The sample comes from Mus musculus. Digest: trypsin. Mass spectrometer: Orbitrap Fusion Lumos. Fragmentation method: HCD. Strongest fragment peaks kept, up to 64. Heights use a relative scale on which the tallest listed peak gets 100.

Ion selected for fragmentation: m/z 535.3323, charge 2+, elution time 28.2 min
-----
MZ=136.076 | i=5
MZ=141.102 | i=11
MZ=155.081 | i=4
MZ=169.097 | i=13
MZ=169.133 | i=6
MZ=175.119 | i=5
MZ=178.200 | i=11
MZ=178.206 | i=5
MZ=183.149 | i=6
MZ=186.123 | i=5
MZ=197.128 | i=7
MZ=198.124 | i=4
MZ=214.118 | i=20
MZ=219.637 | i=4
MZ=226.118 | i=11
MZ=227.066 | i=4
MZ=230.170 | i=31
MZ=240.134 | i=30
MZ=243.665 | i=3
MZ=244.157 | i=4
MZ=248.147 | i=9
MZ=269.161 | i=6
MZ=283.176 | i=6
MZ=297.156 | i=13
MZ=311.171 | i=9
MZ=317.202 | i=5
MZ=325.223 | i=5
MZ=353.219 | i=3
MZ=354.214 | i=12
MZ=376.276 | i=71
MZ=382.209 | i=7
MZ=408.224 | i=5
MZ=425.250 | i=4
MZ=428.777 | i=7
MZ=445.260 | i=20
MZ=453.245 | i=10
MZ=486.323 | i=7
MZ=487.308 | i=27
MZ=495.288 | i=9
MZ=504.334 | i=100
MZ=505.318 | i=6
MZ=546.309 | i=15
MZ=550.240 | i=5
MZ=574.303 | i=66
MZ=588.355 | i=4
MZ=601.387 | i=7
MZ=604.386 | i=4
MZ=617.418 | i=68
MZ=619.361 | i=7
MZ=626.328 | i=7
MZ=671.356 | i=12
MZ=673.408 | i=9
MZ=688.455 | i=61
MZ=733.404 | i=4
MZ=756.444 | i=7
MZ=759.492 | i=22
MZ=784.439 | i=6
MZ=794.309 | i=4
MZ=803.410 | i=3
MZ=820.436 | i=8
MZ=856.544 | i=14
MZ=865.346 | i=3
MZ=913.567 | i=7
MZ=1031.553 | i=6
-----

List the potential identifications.
APAGILNGK(tmt) 95%

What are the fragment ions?
141.102: a2+, 169.097: b2+, 230.170: cleaved tag, 240.134: b3+, 269.161: a4+, 297.156: b4+, 376.276: y1+, 505.318: b6-H2O+, 619.361: b7-H2O+

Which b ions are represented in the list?
b2, b3 and b4.